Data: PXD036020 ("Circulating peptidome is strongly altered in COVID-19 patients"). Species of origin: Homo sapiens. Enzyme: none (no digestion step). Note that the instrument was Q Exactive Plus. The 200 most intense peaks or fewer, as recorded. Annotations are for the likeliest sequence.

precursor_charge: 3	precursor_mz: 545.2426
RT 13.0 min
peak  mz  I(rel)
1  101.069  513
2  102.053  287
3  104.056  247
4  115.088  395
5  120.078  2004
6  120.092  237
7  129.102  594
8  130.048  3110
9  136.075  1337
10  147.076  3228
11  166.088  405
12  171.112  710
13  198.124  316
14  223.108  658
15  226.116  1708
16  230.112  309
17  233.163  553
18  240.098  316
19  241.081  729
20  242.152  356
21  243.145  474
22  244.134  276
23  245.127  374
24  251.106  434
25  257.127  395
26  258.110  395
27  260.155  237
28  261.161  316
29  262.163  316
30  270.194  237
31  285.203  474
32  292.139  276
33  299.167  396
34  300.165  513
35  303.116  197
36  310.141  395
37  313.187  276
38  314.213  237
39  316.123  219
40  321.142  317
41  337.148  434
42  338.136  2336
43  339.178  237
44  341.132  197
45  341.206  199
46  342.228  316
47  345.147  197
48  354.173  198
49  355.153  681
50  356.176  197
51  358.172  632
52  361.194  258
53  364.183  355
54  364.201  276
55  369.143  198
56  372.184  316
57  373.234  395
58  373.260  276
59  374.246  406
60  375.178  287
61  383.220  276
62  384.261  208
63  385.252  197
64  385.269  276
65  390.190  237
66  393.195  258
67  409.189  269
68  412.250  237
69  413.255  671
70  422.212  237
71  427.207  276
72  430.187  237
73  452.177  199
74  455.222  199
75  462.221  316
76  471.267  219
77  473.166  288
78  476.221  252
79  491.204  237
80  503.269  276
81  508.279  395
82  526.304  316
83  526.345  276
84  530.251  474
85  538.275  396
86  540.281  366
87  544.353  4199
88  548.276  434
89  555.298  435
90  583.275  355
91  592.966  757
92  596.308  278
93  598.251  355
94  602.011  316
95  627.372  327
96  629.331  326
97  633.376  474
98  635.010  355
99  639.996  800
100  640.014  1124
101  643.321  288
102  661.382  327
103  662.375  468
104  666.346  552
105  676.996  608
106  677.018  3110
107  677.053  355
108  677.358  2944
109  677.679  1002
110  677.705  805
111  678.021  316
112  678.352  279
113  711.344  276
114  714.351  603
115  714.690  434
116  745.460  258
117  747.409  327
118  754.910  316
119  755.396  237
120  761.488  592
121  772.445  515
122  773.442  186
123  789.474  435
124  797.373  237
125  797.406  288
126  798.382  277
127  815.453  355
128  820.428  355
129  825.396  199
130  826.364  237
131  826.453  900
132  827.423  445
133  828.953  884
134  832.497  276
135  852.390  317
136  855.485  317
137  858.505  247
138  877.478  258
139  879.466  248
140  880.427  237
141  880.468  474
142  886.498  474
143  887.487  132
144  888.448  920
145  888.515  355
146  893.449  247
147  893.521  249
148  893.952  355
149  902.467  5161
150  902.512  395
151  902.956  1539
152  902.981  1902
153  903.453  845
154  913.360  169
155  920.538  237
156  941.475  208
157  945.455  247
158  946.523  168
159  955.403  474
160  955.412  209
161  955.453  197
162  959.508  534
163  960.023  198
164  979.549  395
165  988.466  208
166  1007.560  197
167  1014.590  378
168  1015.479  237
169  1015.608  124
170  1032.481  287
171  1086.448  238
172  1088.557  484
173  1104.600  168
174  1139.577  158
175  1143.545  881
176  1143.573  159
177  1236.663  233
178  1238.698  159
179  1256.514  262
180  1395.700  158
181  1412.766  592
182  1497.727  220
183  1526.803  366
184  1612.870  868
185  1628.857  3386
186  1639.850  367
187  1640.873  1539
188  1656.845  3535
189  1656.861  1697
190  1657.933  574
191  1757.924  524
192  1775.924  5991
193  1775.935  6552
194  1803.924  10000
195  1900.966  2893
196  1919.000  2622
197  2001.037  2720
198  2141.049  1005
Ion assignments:
Imm-Q	101.07
Imm-E	102.05
Imm-F	120.08
y(1)	166.09
b(2)	230.11
b(3)	358.17
y(3)	364.18
b(4)	455.22
y(5)-H2O	530.25
y(5)	548.28
b(5)	583.28
b(6)	711.34
b(7)	826.36
b(8)	955.40
b(9)	1086.45
Possible identities:
  TQQPQQDEMPSPTF (prob. 90%)
Modifications: none | Chemical formula: C69H104N18O26S | Theoretical neutral mass: 1632.7090 Da | Error: -1.8 ppm | Intensity explained: 5% | Order not fixed by the main ion series: T1-Q2, P10-S11, P12-T13